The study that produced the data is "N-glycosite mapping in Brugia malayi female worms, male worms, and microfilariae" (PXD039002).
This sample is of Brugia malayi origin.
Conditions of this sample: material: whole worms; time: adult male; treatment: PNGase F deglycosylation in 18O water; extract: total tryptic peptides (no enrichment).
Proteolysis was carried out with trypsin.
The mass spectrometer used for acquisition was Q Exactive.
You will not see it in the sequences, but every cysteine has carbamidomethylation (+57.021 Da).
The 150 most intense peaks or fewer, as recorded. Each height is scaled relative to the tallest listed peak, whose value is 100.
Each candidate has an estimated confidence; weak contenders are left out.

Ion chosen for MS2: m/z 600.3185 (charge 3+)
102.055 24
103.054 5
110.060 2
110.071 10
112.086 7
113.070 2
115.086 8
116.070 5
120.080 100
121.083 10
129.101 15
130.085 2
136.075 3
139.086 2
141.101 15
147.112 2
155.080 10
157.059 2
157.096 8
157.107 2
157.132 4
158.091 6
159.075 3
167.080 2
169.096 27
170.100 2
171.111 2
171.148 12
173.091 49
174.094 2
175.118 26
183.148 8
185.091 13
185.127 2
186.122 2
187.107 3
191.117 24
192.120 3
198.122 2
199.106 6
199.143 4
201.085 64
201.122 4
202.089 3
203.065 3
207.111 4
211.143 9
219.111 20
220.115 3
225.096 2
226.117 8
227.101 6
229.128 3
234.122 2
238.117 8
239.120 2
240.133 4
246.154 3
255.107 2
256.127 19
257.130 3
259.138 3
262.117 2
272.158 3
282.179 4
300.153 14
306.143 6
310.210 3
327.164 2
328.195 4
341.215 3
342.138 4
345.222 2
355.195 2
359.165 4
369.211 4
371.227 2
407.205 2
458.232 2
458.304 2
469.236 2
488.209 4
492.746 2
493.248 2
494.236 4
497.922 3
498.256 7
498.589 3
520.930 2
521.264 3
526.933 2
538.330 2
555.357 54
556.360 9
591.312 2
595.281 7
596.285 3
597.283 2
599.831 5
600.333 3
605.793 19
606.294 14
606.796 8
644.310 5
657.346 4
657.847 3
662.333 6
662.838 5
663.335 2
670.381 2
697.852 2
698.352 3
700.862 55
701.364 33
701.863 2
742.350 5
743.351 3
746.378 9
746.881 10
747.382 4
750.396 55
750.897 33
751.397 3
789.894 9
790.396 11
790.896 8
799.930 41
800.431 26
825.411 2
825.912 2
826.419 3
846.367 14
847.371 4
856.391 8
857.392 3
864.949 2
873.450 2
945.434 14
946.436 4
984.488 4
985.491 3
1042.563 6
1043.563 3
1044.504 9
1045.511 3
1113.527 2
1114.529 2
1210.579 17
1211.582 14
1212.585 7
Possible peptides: {"AEVVSDRPQFDPIVAR": "99%"}
Modified residues: none | Formula: C79H127N23O25 | Error: -2.0 ppm | Share of listed intensity explained: 57% | Bond coverage: 11 of 15 | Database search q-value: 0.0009 | Source protein: Succinate dehydrogenase [ubiquinone] cytochrome b small subunit (bma-sdhd-1, A0A0I9N5R9) | Order not fixed by the main ion series: A1-E2, D6-R7, P8-F10
Matched peaks: 102.055 is immonium E; 112.086 is immonium R-NH3; 120.080 is immonium F; 121.083 is immonium F isotope; 157.107 is y(1)-H2O; 158.091 is y(1)-NH3; 169.096 is internal VS-H2O; 170.100 is internal VS-H2O isotope; 171.111 is internal VA; 171.148 is internal VV-CO; 173.091 is a(2); 174.094 is a(2) isotope; 175.118 is y(1); 183.148 is internal PI-CO; 187.107 is internal VS; 198.122 is internal PQ-CO; 199.143 is internal VV; 201.085 is b(2); 202.089 is b(2) isotope; 203.065 is internal SD; 211.143 is internal PI; 226.117 is internal PQ; 229.128 is y(2)-NH3; 246.154 is y(2); 272.158 is a(3); 300.153 is b(3); 310.210 is internal PIV; 328.195 is y(3)-NH3; 345.222 is y(3); 359.165 is internal SDR; 458.232 is internal VSDR; 458.304 is y(4); 488.209 is internal PQFD; 538.330 is y(5)-NH3; 555.357 is y(5); 556.360 is y(5) isotope; 657.346 is y(11)++; 657.847 is y(11)++ isotope; 670.381 is y(6); 700.862 is y(12)++; 701.364 is y(12)++ isotope; 701.863 is y(12)++ 2nd isotope; 750.396 is y(13)++; 750.897 is y(13)++ isotope; 751.397 is y(13)++ 2nd isotope; 799.930 is y(14)++; 800.431 is y(14)++ isotope; 1042.563 is y(9); 1043.563 is y(9) isotope